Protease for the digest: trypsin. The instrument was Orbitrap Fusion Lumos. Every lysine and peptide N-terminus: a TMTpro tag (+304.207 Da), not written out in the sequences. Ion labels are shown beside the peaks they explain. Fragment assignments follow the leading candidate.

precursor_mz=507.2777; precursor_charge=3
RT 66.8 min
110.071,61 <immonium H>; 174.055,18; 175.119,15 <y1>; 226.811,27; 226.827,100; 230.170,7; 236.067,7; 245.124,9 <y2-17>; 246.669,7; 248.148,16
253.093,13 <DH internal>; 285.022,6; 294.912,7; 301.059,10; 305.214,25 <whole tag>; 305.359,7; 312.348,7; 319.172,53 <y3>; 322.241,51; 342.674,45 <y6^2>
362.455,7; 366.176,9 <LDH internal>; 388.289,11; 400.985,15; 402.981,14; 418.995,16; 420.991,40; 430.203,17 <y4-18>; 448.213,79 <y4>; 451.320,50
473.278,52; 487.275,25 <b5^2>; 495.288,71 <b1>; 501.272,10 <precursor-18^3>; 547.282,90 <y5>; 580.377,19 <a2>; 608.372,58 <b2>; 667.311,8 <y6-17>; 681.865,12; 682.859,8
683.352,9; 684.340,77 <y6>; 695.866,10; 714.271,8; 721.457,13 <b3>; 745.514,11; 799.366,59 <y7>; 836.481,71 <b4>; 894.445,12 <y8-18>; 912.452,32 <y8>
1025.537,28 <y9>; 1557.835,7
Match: W(kyn)ILDHVEGSR 0.90
Modified residues: oxidation to kynurenine on W1 | Calculated monoisotopic mass: 1518.8115 Da | Observed mass: 1518.811 Da | Order taken from the database: G8-S9